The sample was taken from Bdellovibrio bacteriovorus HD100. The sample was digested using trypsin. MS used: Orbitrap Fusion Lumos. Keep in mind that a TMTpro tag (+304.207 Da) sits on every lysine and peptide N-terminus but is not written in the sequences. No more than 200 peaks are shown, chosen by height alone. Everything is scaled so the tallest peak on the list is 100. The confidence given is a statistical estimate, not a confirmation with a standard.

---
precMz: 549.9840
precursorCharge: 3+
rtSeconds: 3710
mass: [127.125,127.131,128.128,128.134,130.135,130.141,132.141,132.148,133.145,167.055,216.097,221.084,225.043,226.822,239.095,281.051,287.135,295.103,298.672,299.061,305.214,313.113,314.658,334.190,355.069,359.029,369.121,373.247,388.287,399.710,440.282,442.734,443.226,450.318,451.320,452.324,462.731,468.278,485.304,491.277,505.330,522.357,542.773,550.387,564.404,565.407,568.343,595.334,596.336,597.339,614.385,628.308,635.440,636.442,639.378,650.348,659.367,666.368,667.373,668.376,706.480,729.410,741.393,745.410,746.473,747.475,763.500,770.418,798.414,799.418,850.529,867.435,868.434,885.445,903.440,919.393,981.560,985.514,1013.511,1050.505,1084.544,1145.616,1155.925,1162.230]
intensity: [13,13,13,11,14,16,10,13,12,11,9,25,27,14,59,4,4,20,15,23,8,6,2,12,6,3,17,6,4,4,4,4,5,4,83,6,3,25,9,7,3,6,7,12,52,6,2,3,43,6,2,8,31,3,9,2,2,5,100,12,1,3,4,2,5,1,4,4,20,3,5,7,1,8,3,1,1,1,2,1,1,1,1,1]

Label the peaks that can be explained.
tag reporter 127.125
tag reporter 127.131
tag reporter 128.128
tag reporter 128.134
tag reporter 130.135
tag reporter 130.141
tag reporter 132.141
tag reporter 132.148
tag reporter 133.145
int. SQ 216.097
int. SQA 287.135
cleaved tag 305.214
a1+ 440.282
y1+ 451.320
y1+ isotope 452.324
b1+ 468.278
y2+ 564.404
y2+ isotope 565.407
a2+ 568.343
b2+ 596.336
b2+ isotope 597.339
y3+ 635.440
y3+ isotope 636.442
a3+ 639.378
b3-NH3+ 650.348
b3+ 667.373
b3+ isotope 668.376
y4-NH3+ 746.473
y4-NH3+ isotope 747.475
y4+ 763.500
a4+ 770.418
b4+ 798.414
b4+ isotope 799.418
y5+ 850.529
b5-H2O+ 867.435
b5-H2O+ isotope 868.434
b5+ 885.445
a6+ 985.514
b6+ 1013.511
b7+ 1084.544

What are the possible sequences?
YQAMSQALK (0.99)
Probably mixed in: EGPAEDFANQEAIAK (4+, m/z 550.30): b2+ 491.277, y2+ 522.357, b4+ 659.367, y4+ 706.480, b6+ 903.440, b7+ 1050.505